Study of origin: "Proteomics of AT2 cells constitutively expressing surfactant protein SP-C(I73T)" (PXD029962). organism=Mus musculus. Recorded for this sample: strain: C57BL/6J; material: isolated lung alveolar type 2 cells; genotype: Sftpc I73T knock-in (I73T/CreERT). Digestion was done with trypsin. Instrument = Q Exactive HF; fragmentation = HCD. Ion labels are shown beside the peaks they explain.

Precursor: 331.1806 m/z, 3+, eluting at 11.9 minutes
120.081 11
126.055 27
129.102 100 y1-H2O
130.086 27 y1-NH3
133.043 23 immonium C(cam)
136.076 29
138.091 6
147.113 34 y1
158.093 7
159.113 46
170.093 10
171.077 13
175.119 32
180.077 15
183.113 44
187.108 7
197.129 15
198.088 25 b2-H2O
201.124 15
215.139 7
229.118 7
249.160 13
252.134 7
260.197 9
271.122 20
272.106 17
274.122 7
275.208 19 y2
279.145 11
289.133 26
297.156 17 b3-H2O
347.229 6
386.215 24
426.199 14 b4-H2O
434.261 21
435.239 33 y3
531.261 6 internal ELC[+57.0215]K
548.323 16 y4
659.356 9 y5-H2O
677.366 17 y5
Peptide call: QSVELC[+57.0215]KK, almost certain
Mods: carbamidomethylation on C6
Theoretical neutral mass: 990.5168 Da
Mass error: +3.2 ppm
Explained intensity: 43%